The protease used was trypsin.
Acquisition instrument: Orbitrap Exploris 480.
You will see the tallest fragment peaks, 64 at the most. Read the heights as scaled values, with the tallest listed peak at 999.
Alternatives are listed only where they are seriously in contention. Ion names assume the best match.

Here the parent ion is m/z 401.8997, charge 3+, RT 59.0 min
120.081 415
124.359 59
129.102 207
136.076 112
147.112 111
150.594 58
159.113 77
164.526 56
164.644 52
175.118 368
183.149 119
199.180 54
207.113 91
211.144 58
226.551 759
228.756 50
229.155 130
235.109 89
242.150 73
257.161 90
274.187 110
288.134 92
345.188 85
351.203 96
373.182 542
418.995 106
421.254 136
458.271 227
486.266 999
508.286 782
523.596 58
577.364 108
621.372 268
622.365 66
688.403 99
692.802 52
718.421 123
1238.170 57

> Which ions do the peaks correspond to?
y1 175.118, y2 274.187, y3 421.254, y4 508.286, y5 621.372, y6 718.421, b3 373.182, b4 486.266, y2-NH3 257.161, y6-NH3++ 351.203, a3 345.188, a4 458.271, int(LP-CO) 183.149, int(SF-CO) 207.113, int(LP) 211.144, int(SF) 235.109, imm. F 120.081

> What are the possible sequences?
RSELPLSFVR, near certain, 99%